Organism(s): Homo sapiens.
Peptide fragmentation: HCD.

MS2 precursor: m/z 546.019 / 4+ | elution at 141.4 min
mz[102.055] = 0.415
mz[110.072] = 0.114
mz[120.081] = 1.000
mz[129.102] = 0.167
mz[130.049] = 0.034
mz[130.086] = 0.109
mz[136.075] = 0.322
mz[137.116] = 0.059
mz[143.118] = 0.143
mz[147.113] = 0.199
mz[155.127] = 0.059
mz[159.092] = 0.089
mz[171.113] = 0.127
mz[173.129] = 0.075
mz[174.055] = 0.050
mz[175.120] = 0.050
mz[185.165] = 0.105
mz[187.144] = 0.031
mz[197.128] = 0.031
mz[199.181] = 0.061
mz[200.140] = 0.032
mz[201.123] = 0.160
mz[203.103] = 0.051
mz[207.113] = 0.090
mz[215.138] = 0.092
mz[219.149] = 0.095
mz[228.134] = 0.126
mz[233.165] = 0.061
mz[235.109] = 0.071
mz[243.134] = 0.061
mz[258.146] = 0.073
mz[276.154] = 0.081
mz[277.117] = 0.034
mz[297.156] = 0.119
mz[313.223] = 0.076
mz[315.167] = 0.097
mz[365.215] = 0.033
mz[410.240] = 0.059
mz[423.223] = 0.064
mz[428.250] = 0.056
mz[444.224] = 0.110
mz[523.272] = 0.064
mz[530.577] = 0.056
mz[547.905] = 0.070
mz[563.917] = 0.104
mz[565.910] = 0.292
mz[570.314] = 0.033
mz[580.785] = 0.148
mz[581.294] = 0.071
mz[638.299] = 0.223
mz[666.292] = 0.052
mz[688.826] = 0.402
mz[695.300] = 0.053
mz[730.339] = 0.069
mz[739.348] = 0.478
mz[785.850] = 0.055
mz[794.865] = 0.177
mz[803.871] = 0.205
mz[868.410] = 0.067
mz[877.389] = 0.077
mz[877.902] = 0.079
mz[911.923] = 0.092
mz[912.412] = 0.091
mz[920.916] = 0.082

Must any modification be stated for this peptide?
None.

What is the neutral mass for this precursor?
2180.047 Da, calculated as (m/z − 1.00728) × 4.

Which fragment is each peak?
- 147.113: y1
- 276.154: y2
- 423.223: y3
- 523.272: y8 2+
- 580.785: y9 2+
- 638.299: y10 2+
- 688.826: y11 2+
- 739.348: y12 2+
- 803.871: y13 2+
- 920.916: y15 2+
- 171.113: b2
- 228.134: b3
- 428.250: b5
- 129.102: y1-H2O
- 130.086: y1-NH3
- 258.146: y2-H2O
- 730.339: y12-H2O 2+
- 794.865: y13-H2O 2+
- 868.410: y14-H2O 2+
- 911.923: y15-H2O 2+
- 912.412: y15-NH3 2+
- 410.240: b5-H2O
- 143.118: a2
- 200.140: a3
- 173.129: int LS-CO
- 201.123: int LS
- 203.103: int TT
- 207.113: int SF-CO
- 235.109: int SF
- 277.117: int FE
- 315.167: int GGLS
- 102.055: imm E
- 110.072: imm H
- 120.081: imm F

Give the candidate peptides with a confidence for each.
{"IGGLSFETTDDSLREHFEK": "high, 99%"}

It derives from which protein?
Heterogeneous nuclear ribonucleoprotein A3 (HNRNPA3, P51991), residues 39 to 57.

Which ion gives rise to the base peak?
The ion observed at m/z 120.081 is imm F. It represents the immonium ion of phenylalanine.

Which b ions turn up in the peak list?
b2, b3 and b5.

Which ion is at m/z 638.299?
The identity of the m/z 638.299 peak is y10 2+: the last 10 residues (DDSLREHFEK), charge 2+.